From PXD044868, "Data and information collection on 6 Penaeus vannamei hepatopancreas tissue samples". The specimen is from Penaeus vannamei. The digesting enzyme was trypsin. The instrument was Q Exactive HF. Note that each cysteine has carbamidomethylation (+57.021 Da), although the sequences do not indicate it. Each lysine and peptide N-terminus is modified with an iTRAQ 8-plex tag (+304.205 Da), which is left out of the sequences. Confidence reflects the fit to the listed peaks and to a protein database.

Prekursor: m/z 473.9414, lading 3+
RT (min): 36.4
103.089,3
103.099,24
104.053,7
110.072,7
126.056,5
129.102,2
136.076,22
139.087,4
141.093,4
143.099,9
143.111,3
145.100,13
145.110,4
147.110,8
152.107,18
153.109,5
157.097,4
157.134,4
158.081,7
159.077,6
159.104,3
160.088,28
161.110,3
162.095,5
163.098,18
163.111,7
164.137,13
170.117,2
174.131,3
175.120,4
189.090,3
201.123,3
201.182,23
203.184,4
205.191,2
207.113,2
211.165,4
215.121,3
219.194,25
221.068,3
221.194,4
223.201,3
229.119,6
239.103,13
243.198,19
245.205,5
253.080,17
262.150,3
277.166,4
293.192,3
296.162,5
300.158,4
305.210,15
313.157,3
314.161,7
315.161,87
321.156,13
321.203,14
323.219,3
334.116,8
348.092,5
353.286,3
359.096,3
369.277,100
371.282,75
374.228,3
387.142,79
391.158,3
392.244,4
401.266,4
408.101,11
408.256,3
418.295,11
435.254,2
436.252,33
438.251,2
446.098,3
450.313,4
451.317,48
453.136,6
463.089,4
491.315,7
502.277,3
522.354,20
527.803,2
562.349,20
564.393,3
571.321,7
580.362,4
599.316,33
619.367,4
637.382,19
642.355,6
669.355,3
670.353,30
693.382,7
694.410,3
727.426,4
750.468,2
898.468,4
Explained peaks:
  451.317 y1
  522.354 y2
  637.382 y3
  750.468 y4
  436.252 b1
  599.316 b2
  670.353 b3
  898.468 b5
  619.367 y3-H2O
  408.256 a1
  571.321 a2
  642.355 a3
  300.158 int. ALD
  104.053 Imm-M
  136.076 Imm-Y
  305.210 cleaved tag
Possible peptides:
#1 MYALDAK: 0.99
Error: -2.1 ppm
Cleavages seen: 6 of 6
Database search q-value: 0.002
Protein: Succinate--CoA ligase [ADP-forming] subunit beta, mitochondrial (C7M84_000500, A0A3R7SY44)
Observed mass: 1418.802 Da
Order taken from the database: none